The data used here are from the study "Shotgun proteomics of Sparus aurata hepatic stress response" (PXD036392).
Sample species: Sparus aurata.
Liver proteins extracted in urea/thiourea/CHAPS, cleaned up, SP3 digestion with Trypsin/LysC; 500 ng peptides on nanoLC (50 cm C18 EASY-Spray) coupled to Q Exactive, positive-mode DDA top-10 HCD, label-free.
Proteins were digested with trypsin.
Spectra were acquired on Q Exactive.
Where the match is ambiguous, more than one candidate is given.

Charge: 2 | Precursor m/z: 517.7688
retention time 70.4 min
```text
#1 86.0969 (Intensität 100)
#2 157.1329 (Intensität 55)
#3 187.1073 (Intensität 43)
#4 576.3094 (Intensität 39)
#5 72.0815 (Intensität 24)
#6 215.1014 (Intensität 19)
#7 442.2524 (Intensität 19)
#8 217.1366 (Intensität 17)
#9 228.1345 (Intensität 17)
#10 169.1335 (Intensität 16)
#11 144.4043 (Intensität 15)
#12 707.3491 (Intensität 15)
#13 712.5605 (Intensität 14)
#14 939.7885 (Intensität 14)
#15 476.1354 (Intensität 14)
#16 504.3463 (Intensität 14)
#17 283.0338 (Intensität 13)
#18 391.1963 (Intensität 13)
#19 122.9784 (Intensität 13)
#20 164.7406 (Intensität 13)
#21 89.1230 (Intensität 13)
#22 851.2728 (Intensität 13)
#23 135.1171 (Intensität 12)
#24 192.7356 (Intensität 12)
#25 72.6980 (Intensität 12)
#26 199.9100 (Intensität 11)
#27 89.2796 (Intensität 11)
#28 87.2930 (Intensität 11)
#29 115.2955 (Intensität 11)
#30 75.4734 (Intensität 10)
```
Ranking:
  DVLMSLNSR (high, 90%)
Molecular formula: C42H75N13O15S
Theoretical neutral mass: 1033.5226 Da
Precursor error: +0.4 ppm
Share of listed intensity explained: 40%
Protein match: Neutral alpha-glucosidase AB (GANAB, A0A671WPC5)
Organism: Sparus aurata
Fragment matches:
ion	m/z
immonium L/I	86.0969
a2	187.1073
y5	576.3094
immonium V	72.0815
b2	215.1014
y6	707.3491